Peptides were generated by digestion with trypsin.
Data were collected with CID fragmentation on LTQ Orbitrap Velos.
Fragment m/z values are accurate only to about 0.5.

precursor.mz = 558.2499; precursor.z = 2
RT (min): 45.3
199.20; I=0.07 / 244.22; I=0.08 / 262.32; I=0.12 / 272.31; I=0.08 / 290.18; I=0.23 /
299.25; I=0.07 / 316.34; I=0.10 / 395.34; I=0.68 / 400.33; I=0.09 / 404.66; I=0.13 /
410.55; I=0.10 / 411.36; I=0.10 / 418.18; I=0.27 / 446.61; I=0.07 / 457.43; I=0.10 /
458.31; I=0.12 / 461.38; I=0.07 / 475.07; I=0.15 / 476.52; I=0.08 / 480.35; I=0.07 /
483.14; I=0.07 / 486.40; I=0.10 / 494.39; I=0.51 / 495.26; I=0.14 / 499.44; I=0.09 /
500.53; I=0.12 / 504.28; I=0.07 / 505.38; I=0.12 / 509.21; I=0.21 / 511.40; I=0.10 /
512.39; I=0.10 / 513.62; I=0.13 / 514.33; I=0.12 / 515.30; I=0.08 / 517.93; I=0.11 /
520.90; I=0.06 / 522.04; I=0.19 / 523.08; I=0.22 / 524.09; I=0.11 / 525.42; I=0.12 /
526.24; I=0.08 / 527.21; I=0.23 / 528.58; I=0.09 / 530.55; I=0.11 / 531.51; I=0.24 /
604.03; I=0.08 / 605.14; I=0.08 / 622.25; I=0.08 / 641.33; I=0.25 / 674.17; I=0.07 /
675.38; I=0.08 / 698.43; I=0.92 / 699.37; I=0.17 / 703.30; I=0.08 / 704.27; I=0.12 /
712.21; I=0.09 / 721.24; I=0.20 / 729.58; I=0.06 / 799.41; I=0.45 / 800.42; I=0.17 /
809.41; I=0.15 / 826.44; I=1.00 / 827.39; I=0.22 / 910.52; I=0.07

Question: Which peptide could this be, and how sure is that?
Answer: C[Carbamidomethyl]EQGFVGYR [0.99]

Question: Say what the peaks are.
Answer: b2-H2O+ 272.31; b2+ 290.18; y3+ 395.34; b3+ 418.18; b4+ 475.07; y4+ 494.39; y4+ M+1 495.26; b5-NH3+ 605.14; b5+ 622.25; y5+ 641.33; y6+ 698.43; y6+ M+1 699.37; b6-H2O+ 703.30; b6-NH3+ 704.27; b6+ 721.24; y7-NH3+ 809.41; y7+ 826.44; y7+ M+1 827.39

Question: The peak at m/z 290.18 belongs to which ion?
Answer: The signal at m/z 290.18 corresponds to b2+, namely the first 2 residues (CE), charge 1+.

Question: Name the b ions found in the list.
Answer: b2, b3, b4, b5 and b6.